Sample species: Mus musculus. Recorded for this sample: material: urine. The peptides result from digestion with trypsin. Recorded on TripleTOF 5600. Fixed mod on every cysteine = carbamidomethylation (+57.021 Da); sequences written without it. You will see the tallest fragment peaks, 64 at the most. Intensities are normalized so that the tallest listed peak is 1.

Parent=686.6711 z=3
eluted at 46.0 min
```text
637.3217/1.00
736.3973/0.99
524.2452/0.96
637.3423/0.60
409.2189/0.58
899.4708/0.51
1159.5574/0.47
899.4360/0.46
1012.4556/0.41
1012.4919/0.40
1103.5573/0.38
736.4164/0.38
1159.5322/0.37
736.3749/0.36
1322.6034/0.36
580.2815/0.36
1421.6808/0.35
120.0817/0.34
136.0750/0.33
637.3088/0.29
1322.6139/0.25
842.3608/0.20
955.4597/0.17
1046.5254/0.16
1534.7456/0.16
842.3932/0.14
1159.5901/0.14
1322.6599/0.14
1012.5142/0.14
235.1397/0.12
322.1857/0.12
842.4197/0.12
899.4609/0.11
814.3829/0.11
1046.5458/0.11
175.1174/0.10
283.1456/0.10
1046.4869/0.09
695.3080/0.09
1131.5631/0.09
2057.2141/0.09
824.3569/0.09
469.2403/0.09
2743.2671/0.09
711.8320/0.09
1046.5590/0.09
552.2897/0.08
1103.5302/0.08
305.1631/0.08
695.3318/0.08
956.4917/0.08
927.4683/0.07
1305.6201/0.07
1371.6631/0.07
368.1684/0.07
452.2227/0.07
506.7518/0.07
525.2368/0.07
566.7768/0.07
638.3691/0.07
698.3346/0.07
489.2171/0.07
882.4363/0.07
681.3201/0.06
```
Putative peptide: GSAVHQDFLGFYVLDSFR
Certainty: 99%
Chemical formula: C96H136N24O27
Monoisotopic mass: 2057.0007 Da
Intensity explained: 57%
Bonds covered: 13 of 17
Species: Mus musculus
Neutral mass: 2056.991 Da
Assignments: 175.1174 y1, 322.1857 y2, 409.2189 y3, 524.2452 y4, 637.3217 y5, 736.3973 y6, 899.4609 y7, 1046.5254 y8, 1103.5573 y9, 552.2897 y9²⁺, 452.2227 b5, 580.2815 b6, 695.3080 b7, 842.3932 b8, 955.4597 b9, 1012.4919 b10, 506.7518 b10²⁺, 1159.5574 b11, 1322.6139 b12, 1421.6808 b13, 1534.7456 b14, 305.1631 y2-NH3, 882.4363 y7-NH3, 824.3569 b8-H2O, 814.3829 a8, 927.4683 a9, 1131.5631 a11, 120.0817 Imm-F, 136.0750 Imm-Y